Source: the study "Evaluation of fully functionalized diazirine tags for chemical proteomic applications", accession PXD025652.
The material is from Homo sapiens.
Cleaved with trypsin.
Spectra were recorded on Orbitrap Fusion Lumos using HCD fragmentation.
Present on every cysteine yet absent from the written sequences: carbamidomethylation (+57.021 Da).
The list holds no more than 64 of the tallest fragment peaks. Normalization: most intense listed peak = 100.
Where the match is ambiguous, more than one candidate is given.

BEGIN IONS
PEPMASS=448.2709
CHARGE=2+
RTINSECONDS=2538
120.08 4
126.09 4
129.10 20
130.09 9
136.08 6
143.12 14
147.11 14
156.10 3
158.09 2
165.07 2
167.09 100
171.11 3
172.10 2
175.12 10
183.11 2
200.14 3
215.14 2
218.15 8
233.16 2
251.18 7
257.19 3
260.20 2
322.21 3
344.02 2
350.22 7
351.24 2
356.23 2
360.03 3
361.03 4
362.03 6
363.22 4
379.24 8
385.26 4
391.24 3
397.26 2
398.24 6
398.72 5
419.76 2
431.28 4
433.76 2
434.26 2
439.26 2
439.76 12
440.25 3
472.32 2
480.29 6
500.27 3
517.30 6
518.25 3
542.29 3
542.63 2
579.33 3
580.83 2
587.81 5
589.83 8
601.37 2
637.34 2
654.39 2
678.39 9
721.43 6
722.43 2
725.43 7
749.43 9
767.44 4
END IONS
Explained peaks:
- 129.10: y1-H2O
- 130.09: y1-NH3
- 147.11: y1
- 200.14: y2-H2O
- 218.15: y2
- 379.24: b3
- 439.76: precursor-NH3^2
- 500.27: y5-NH3
- 517.30: y5
- 678.39: b6
- 721.43: a7
- 749.43: b7
- 767.44: y7
Hits:
* KHLLEGAK: 60%